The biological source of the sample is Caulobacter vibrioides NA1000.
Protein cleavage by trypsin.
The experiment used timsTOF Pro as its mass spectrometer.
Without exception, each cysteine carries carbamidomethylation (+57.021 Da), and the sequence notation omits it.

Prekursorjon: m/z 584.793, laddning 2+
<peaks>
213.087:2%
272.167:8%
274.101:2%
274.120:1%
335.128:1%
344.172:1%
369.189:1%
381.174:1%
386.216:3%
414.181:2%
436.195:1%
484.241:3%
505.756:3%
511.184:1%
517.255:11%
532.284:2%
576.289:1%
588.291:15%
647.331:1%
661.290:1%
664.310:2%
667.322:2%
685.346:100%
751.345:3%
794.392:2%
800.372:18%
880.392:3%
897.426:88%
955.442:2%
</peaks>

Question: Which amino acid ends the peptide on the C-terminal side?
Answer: It is arginine (R).

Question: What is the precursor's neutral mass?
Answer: (m/z − 1.00728) × 2 = 1167.571 Da.

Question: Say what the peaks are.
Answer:
  272.167 y2 +PR
  386.216 y3 +N
  517.255 y4 +M
  588.291 y5 +A
  685.346 y6 +P
  800.372 y7 +D
  505.756 y9++ +LP
  484.241 b5
  897.426 b9
  369.189 y3-NH3
  880.392 b9-NH3
  213.087 int PD
  381.174 int PDPA
  414.181 int PAMN

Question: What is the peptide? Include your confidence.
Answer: TGLPDPAMNPR (99%)